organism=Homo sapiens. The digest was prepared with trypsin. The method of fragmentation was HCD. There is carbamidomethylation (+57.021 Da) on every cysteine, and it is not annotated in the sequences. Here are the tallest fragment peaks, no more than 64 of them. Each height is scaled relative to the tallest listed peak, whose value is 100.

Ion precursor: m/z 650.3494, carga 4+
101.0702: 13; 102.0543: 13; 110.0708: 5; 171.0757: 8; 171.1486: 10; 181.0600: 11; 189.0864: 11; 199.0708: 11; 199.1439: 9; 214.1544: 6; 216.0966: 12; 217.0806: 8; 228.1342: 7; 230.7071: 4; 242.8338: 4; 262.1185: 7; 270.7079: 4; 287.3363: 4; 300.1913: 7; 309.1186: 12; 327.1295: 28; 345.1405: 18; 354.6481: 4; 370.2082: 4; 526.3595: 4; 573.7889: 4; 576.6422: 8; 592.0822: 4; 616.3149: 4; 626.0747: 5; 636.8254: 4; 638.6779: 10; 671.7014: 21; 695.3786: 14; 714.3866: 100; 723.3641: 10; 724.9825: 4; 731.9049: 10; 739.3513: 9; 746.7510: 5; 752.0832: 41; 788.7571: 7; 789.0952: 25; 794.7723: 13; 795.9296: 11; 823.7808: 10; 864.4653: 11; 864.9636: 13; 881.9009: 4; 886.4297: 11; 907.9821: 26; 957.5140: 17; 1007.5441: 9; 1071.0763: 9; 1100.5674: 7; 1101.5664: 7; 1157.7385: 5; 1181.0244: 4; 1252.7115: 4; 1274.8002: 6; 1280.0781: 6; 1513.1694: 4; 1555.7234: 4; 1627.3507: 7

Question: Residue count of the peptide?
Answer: It has 23 residues.

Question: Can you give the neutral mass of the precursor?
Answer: Using (m/z − 1.00728) × 4, the mass is 2597.368 Da.

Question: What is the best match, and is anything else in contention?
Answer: [Acetyl]-SSQIGAVVSHQSSVIPDREYLRK, probability 99%

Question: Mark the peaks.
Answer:
731.9049 → y12++
795.9296 → y13++
864.4653 → y14++
576.6422 → y14+++
907.9821 → y15++
957.5140 → y16++
638.6779 → y16+++
671.7014 → y17+++
695.3786 → y18+++
1071.0763 → y19++
714.3866 → y19+++
752.0832 → y20+++
794.7723 → y21+++
823.7808 → y22+++
217.0806 → b2
345.1405 → b3
199.0708 → b2-H2O
327.1295 → b3-H2O
102.0543 → a1
189.0864 → a2
171.1486 → int(VV-CO)
199.1439 → int(VV)
216.0966 → int(SQ)
228.1342 → int(GAV)
300.1913 → int(SVI)
370.2082 → int(QIGA)
101.0702 → imm Q
110.0708 → imm H
864.9636 → y14++ iso1

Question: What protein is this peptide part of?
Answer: Pyridoxine-5'-phosphate oxidase (PNPO, Q9NVS9), residues 164 to 186.

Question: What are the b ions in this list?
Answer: b2 and b3.

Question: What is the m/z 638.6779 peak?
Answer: The peak at m/z 638.6779 is assigned to y16+++, which represents the last 16 residues (VSHQSSVIPDREYLRK), charge 3+.